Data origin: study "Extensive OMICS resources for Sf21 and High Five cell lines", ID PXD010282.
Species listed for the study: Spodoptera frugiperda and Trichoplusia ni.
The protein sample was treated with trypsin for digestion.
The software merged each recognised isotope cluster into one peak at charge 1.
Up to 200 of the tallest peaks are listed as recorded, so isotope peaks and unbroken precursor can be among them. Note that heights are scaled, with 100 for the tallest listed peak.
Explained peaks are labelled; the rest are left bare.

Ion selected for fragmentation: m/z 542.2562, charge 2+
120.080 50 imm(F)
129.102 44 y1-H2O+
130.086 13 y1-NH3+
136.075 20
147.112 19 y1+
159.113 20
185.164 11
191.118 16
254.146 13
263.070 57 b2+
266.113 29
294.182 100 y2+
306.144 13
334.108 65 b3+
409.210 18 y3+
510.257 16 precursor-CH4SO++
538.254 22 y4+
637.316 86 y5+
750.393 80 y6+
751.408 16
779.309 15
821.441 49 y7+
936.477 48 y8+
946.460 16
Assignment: M[+15.9949]DAIVEDFK
Reliability: 0.99
Matched intensity: 80% | Backbone bonds with an ion: 8 of 8 | Source protein: Exocyst complex component 2 (LOC113492860, A0A7E5VDK1) | Precursor neutral mass: 1082.498 Da | Order not shown by the fragments: none